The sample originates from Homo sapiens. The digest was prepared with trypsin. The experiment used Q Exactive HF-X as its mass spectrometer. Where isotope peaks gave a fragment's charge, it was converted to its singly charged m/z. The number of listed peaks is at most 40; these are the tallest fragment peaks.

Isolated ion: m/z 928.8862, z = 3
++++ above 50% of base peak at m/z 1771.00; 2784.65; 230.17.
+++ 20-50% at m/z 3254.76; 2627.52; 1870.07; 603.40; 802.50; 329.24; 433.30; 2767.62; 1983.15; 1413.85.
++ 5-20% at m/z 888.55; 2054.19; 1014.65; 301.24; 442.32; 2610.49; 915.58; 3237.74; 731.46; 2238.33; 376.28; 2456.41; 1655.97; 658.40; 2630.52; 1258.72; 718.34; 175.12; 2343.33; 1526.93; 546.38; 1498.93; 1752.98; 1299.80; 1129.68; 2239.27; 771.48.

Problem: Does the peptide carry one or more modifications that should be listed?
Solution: Yes, the peptide carries a TMT 6/10/11-plex tag on the N-terminus, a TMT 6/10/11-plex tag on K8 and a TMT 6/10/11-plex tag on K20.

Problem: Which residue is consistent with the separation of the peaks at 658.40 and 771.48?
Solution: A gap of 113.08 fits leucine or isoleucine (L/I), residue mass 113.08.

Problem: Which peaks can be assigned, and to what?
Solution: 376.28 (y1 +K[TMT6plex]); 433.30 (y2 +G); 546.38 (y3 +I); 603.40 (y4 +G); 731.46 (y5 +Q); 802.50 (y6 +A); 915.58 (y7 +I); 1014.65 (y8 +V); 1129.68 (y9 +D); 1258.72 (y10 +E); 2343.33 (y18); 2456.41 (y19 +I); 329.24 (b1 +[TMT6plex]-V); 442.32 (b2 +I); 658.40 (b4 +SE); 771.48 (b5 +L); 1299.80 (b8 +NGK[TMT6plex]); 1413.85 (b9 +N); 1526.93 (b10 +I); 1655.97 (b11 +E); 1771.00 (b12 +D); 1870.07 (b13 +V); 1983.15 (b14 +I); 2054.19 (b15 +A); 2239.27 (b17 +QG); 1752.98 (b12-H2O); 301.24 (a1); 1498.93 (a10); 2784.65 (p); 230.17 (tag ion)

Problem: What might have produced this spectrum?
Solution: [TMT6plex]-VISELNGK[TMT6plex]NIEDVIAQGIGK[TMT6plex]
Conf.: 0.99

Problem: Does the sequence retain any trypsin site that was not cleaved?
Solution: Total missed: 1 (after K8).